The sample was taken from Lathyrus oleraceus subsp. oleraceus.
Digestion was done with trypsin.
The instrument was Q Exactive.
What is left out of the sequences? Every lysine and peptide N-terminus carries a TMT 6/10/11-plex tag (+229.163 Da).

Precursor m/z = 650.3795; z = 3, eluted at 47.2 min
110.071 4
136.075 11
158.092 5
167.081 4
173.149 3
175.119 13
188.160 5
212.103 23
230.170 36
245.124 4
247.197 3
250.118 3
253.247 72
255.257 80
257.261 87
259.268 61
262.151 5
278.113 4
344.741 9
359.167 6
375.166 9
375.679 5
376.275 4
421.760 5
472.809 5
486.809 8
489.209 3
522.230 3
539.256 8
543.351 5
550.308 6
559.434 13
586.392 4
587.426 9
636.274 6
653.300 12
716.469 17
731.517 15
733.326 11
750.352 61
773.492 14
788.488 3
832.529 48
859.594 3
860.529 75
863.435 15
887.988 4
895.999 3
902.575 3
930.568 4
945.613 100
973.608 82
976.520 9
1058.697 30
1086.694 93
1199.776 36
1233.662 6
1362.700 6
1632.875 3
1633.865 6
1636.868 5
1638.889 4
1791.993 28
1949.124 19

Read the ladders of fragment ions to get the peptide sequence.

Given a precursor m/z of 650.3795 and a charge of 3+, the neutral mass equals 1948.117 Da.

In the y series, reading runs from the C-terminus and begins at water plus a proton (19.018):
y1 175.119: +156.101 = R
y2 262.151: +87.032 = S
y4 539.256: +277.105 = a gap (could be N + Y, in either order)
y5 653.300: +114.044 = N
y6 750.352: +97.052 = P
y7 863.435: +113.083 = L/I
y8 976.520: +113.085 = L/I
y? 1233.662: +257.142 = a gap (could be R + T, in either order)
y? 1362.700: +129.038 = E
MH+ - last y ion: 586.42 = K(+229.16) with the terminal +229.16

b ladder as read from the N-terminus, with a proton (1.007) as the base:
b1 587.426: +586.419 = K(+229.16) with the terminal +229.16
b2 716.469: +129.043 = E
b3 773.492: +57.023 = G
b4 860.529: +87.037 = S
b5 973.608: +113.079 = L/I
b6 1086.694: +113.086 = L/I
b7 1199.776: +113.082 = L/I

Combined: KEGSLLLPN[gap 277.105]SR. These steps give only the mass of each gap. L stands for leucine or isoleucine, which have the same mass.

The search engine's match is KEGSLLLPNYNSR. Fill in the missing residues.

277.105 Da is YN, whose residues add up to 277.106.
Peptide mass: 1948.115 Da (calculated).

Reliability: confident, 99%
Assigned peaks: 136.075 (Y immonium), 158.092 (y1-NH3), 175.119 (y1), 212.103 (internal PN), 230.170 (cleaved tag), 245.124 (y2-NH3), 250.118 (internal NY-CO), 262.151 (y2), 278.113 (internal NY), 359.167 (y3-NH3), 375.166 (internal PNY), 375.679 (y6^2+), 421.760 (b4-H2O^2+), 489.209 (internal PNYN), 522.230 (y4-NH3), 539.256 (y4), 559.434 (a1), 587.426 (b1), 636.274 (y5-NH3), 653.300 (y5), 716.469 (b2), 733.326 (y6-NH3), 750.352 (y6), 773.492 (b3), 832.529 (a4), 860.529 (b4), 863.435 (y7), 945.613 (a5), 973.608 (b5), 976.520 (y8), 1058.697 (a6), 1086.694 (b6), 1199.776 (b7), 1233.662 (y11), 1362.700 (y12), 1949.124 (p)